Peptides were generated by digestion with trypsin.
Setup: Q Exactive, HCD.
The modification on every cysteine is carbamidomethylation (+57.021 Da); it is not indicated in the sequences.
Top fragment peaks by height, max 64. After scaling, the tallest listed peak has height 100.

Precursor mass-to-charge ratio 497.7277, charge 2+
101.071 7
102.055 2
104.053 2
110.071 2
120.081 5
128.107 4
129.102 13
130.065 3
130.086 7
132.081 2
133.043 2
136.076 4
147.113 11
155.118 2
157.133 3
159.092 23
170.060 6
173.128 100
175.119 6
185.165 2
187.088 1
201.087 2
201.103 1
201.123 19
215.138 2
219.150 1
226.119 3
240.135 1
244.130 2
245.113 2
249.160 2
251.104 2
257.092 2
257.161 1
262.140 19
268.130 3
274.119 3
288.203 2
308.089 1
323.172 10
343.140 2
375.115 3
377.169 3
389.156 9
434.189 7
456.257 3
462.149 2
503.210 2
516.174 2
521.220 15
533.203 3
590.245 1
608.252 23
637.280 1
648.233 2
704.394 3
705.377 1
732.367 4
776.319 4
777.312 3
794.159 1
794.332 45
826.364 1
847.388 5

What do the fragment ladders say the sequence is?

Neutral precursor mass: 993.441 Da, from m/z 497.7277 at charge 2+.

Reading from the C-terminal end, the y series starts at water plus a proton (19.018):
y1 147.113: +128.095 = K
y2 262.140: +115.027 = D
y3 377.169: +115.029 = D
y4 434.189: +57.020 = G
y5 521.220: +87.031 = S
y6 608.252: +87.032 = S
y7 794.332: +186.080 = W
Going from the last y ion to the whole peptide (MH+): 200.12 = a mass that would fit L/I + S, or T + V

Sequence with mass gaps: [gap 200.12]WSSGDDK.

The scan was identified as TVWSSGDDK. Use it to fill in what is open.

200.12 = TV (calculated 200.116)
Whole peptide: calculated 993.440 Da, measured 993.441.

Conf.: confident
Interpreted peaks: 129.102 -> y1-H2O; 130.086 -> y1-NH3; 147.113 -> y1; 159.092 -> Imm-W; 173.128 -> a2; 201.123 -> b2; 244.130 -> y2-H2O; 245.113 -> y2-NH3; 262.140 -> y2; 274.119 -> int. WS; 375.115 -> int. SGDD; 377.169 -> y3; 389.156 -> y7-NH3(2+); 434.189 -> y4; 503.210 -> y5-H2O; 521.220 -> y5; 590.245 -> y6-H2O; 608.252 -> y6; 776.319 -> y7-H2O; 777.312 -> y7-NH3; 794.332 -> y7